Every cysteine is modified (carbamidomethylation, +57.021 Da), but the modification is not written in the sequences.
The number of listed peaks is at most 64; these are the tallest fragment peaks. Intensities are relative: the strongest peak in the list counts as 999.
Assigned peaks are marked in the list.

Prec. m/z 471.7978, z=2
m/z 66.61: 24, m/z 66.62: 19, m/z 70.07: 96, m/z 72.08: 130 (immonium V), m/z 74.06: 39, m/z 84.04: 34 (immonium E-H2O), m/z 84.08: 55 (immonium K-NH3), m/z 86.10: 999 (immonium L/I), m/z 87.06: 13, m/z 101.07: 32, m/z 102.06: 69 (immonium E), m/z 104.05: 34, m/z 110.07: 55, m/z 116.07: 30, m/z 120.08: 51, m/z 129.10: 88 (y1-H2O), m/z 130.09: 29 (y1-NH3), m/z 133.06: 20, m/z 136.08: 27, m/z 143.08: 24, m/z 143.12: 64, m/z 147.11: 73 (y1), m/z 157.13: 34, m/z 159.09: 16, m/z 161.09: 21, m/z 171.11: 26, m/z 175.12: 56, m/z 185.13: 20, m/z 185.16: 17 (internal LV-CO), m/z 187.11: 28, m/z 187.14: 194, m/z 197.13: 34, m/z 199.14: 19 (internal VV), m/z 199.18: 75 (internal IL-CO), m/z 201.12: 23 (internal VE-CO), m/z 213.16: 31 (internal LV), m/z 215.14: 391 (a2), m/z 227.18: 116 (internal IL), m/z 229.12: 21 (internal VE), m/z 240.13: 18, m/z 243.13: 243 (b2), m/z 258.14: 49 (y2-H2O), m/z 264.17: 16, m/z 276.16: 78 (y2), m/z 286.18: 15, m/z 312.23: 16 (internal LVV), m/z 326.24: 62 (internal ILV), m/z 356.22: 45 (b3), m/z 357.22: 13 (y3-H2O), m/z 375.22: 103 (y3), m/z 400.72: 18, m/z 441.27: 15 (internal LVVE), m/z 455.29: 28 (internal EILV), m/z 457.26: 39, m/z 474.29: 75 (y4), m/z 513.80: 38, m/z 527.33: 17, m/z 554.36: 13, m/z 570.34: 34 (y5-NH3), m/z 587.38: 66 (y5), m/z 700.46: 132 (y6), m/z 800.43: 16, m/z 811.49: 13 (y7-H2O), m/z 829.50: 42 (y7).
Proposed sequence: LEILVVEK
Conf.: 0.99
Other candidates: none found
Molecular formula: C44H79N9O13
Explained intensity: 74%
Backbone bonds with an ion: 7 of 7

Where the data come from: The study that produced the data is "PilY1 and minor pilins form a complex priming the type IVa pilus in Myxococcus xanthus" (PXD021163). Source organism: Myxococcus xanthus DK 1622. Sample details: strain: DK1622 derivative. The sample was digested using trypsin. Acquisition instrument: Q Exactive.